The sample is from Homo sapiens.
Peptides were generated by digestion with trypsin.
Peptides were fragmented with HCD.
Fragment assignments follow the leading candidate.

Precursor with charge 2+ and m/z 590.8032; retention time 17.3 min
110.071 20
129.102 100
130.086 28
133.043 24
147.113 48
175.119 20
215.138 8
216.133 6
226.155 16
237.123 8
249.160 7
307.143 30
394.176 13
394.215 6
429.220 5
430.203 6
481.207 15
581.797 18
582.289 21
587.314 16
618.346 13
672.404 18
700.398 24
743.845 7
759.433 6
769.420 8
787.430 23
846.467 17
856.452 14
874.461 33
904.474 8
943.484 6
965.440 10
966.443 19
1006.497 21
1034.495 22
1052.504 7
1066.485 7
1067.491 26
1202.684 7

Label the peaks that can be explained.
147.11 = y1 | 307.14 = y2 | 394.18 = y3 | 481.21 = y4 | 587.31 = b5 | 700.40 = b6 | 787.43 = b7 | 394.22 = b7 2+ | 874.46 = b8 | 1034.50 = b9 | 129.10 = y1-H2O | 130.09 = y1-NH3 | 769.42 = b7-H2O | 856.45 = b8-H2O | 429.22 = b8-NH3 2+ | 672.40 = a6 | 759.43 = a7 | 846.47 = a8 | 1006.50 = a9 | 581.80 = precursor-H2O 2+ | 582.29 = precursor-NH3 2+ | 133.04 = Imm-C(cam)

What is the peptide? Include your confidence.
RLETSISSC[Carbamidomethyl]K (0.99)

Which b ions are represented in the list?
b5, b6, b7, b8 and b9.

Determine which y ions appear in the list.
y1, y2, y3 and y4.

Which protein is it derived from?
Serine/threonine-protein kinase SMG1 (SMG1, Q96Q15), residues 3178 to 3187.

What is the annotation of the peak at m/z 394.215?
The ion b7 2+ gives the peak at m/z 394.215; it corresponds to the first 7 residues (RLETSIS), charge 2+.